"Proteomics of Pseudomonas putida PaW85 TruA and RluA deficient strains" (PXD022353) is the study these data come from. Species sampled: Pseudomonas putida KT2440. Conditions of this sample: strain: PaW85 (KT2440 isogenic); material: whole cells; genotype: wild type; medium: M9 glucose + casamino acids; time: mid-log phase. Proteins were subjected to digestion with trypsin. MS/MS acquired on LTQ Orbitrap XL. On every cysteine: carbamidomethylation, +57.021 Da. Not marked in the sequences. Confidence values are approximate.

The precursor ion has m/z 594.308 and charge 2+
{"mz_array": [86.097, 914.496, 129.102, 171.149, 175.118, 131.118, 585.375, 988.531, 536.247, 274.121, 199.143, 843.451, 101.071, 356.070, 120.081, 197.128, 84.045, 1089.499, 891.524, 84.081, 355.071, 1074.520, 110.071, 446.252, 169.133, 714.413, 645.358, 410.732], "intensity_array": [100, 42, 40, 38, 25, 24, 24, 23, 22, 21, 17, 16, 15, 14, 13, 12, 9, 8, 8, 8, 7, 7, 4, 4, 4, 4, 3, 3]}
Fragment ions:
175.118 → y1
585.375 → y5
714.413 → y6
843.451 → y7
914.496 → y8
1074.520 → y9
274.121 → b2
84.045 → imm E-H2O
86.097 → imm L/I
Leading candidate: ICAEEPTLVR (firm)
Cleavages seen: 6 of 9 | Protein: 3,4-dihydroxy-2-butanone 4-phosphate synthase (ribAB-I, Q88QH7) | Protein positions: 249-258 | Organism: Pseudomonas putida